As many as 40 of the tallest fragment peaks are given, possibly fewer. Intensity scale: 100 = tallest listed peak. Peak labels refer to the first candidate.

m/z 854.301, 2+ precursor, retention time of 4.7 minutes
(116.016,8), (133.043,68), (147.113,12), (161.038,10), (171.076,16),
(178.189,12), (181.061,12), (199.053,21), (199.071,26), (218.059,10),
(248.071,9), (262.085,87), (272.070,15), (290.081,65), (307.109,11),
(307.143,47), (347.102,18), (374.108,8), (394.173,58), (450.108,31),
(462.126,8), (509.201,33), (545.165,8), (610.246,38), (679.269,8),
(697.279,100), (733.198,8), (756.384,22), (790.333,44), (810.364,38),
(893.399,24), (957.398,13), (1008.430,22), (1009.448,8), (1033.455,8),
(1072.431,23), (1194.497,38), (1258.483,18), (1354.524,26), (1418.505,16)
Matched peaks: 147.11 is y1, 307.14 is y2, 394.17 is y3, 509.20 is y4, 610.25 is y5, 697.28 is y6, 810.36 is y7, 957.40 is y8, 1072.43 is y9, 1258.48 is y11, 1418.51 is y12, 290.08 is b2, 450.11 is b3, 679.27 is y6-H2O, 893.40 is y8-CH4SO, 1008.43 is y9-CH4SO, 1194.50 is y11-CH4SO, 1354.52 is y12-CH4SO, 272.07 is b2-H2O, 733.20 is b6-H2O, 133.04 is a1, 262.09 is a2, 218.06 is C(+57.02)G internal, 248.07 is SC(+57.02) internal, 347.10 is EC(+57.02)G internal, 462.13 is C(+57.02)GED internal
Proposed peptide: C(+57.02)EC(+57.02)GEDM(+15.99)LSTDSC(+57.02)K (99%)
Monoisotopic mass: 1706.5892 Da
Share of listed intensity explained: 80%
Neutral mass: 1706.587 Da
Stretches of unproven order: C1-E2, G4-E5

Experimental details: Cell lysates digested, peptides fractionated into many fractions (possibly stable isotope labelled), analysed by LC-MS/MS on an Orbitrap Fusion Lumos; reanalysed with MaxQuant. Sample details: material: cells. The proteins had been digested by trypsin. Source instrument: Orbitrap Fusion Lumos.